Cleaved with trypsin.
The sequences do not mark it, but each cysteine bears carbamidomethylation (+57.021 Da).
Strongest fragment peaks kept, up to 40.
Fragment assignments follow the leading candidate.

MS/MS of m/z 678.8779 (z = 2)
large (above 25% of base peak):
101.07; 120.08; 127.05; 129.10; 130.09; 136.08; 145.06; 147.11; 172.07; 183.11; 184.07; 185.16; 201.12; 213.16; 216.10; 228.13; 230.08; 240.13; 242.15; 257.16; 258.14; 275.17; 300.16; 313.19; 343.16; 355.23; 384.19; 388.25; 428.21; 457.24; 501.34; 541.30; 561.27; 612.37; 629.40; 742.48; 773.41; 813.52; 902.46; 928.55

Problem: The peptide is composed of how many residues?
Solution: Number of residues: 13.

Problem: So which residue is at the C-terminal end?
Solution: Lysine [K].

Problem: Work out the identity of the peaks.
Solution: 147.11 y1 +K | 275.17 y2 +Q | 388.25 y3 +I | 501.34 y4 +I | 629.40 y5 +Q | 742.48 y6 +I | 813.52 y7 +A | 928.55 y8 +D | 145.06 b2 +GS | 129.10 y1-H2O | 130.09 y1-NH3 | 257.16 y2-H2O | 258.14 y2-NH3 | 612.37 y5-NH3 | 127.05 b2-H2O | 184.07 b3-H2O | 300.16 int. LDA | 313.19 int. AIQ | 343.16 int. NLD | 355.23 int. IQI | 428.21 int. DAIQ | 101.07 immonium Q

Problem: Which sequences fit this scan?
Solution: GSGNLDAIQIIQK
ID confidence: firm, 99%

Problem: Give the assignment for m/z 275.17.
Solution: m/z 275.17, ion y2, the last 2 residues (QK), charge 1+.

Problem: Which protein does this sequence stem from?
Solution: T-complex protein 1 subunit beta (G4VQK1), residues 144 to 156.